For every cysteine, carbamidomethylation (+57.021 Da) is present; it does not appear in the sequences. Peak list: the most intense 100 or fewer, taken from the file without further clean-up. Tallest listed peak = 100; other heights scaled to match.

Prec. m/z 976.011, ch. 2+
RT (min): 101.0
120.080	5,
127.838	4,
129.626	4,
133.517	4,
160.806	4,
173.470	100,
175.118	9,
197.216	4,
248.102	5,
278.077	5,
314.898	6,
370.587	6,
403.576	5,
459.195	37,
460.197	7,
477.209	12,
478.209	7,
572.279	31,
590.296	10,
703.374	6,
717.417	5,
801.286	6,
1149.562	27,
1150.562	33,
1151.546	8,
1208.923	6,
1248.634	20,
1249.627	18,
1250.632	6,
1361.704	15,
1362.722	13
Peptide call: (+43.01)-GFQTLLVSTEDNITTIR
How sure: 0.40
Precursor neutral mass: 1950.007 Da
Fragment matches:
120.080  immonium F
175.118  y1
248.102  b2
459.195  b4-H2O
460.197  b4-H2O iso1
477.209  b4
478.209  b4 iso1
572.279  b5-H2O
590.296  b5
703.374  b6
717.417  y6
1149.562  y10
1150.562  y10 iso1
1248.634  y11
1249.627  y11 iso1
1250.632  y11 iso2
1361.704  y12

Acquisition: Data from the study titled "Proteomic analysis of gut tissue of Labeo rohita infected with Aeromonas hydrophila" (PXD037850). Sample source (organism): Labeo rohita. The sample: material: intestine tissue; treatment: vehicle (PBS injection); time: 48 hours post infection. Digestion enzyme: trypsin. Fragmentation was carried out by HCD, with Orbitrap Fusion as the instrument.